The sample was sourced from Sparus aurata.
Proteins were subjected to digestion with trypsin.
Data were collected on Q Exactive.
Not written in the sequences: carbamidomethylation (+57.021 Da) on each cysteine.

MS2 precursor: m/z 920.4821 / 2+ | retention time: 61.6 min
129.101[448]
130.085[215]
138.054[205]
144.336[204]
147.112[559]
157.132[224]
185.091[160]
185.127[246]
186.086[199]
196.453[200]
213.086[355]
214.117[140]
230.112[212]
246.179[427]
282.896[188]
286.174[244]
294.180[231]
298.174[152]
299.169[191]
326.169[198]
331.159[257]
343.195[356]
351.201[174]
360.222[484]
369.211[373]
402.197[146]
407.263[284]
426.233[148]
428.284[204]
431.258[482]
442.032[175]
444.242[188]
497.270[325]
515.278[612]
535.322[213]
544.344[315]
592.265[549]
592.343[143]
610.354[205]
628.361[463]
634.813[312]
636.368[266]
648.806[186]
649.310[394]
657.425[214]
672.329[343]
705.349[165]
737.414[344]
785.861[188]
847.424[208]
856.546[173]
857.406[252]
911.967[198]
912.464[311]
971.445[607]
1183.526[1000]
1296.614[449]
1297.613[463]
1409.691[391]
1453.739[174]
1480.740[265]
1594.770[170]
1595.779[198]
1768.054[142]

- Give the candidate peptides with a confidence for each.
  AISREDANNPDILANVK
Reliability: almost certain
Runners-up: nothing close

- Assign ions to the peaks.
  129.101 is y1-H2O; 130.085 is y1-NH3; 147.112 is y1; 157.132 is a2; 185.091 is int(PD-CO); 185.127 is b2; 186.086 is int(AN); 213.086 is int(PD); 214.117 is int(NV); 246.179 is y2; 299.169 is int(LAN); 326.169 is int(PDI); 343.195 is y3-NH3; 360.222 is y3; 431.258 is y4; 544.344 is y5; 592.265 is b11++; 648.806 is b12++; 657.425 is y6; 672.329 is b6; 705.349 is b13++; 847.424 is b16++; 857.406 is b8; 911.967 is prec-NH3++; 912.464 is prec-NH3++ isotope; 971.445 is b9; 1183.526 is b11; 1296.614 is b12; 1297.613 is b12 isotope; 1409.691 is b13; 1480.740 is b14; 1594.770 is b15; 1595.779 is b15 isotope

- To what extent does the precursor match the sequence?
  Calculated m/z 920.4816 implies an error of +0.5 ppm.

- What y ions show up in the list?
  y1, y2, y3, y4, y5 and y6.

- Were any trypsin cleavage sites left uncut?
  Missed cleavages: 1; C-terminal to R4.